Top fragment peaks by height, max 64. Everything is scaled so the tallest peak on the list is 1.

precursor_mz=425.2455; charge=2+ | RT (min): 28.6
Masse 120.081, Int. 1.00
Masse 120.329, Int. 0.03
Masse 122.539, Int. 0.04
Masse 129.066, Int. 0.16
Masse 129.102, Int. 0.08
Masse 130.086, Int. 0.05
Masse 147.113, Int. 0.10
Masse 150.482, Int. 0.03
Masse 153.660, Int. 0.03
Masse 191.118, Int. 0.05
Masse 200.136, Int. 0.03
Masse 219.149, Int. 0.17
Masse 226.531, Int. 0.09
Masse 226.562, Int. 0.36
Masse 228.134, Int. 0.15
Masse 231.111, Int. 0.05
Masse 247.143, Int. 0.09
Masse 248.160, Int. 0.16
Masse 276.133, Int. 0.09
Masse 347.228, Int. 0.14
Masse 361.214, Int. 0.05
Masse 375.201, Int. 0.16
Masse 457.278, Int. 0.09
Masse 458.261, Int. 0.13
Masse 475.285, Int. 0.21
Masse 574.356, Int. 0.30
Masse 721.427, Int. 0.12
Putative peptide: GAFVQVTK
Posterior probability: 99%
Precursor mass error: +1.0 ppm
Intensity explained: 82%
Cleavages seen: 6 of 7
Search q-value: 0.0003
Source protein: ABC-type dipeptide transport system, periplasmic component (Ferpe_1462, H9UDD8)
Order not fixed by the main ion series: G1-A2
Interpreted peaks: immonium F = 120.081; y5 = 574.356; y4 = 475.285; internal FV-CO = 219.149; y2 = 248.160; b2 = 129.066; b4 = 375.201; internal VQ = 228.134; y3 = 347.228; y4-NH3 = 458.261; y6 = 721.427; y1 = 147.113; y4-H2O = 457.278; b3 = 276.133; internal FV = 247.143; y1-H2O = 129.102; y1-NH3 = 130.086; y6++ = 361.214

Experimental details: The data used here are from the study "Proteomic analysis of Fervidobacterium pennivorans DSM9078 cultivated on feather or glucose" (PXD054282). The sample was obtained from Fervidobacterium pennivorans DSM 9078. Sample conditions: strain: DSM 9078; genome: CP003260. The digesting enzyme was trypsin. Instrument for these spectra: Orbitrap Exploris 480.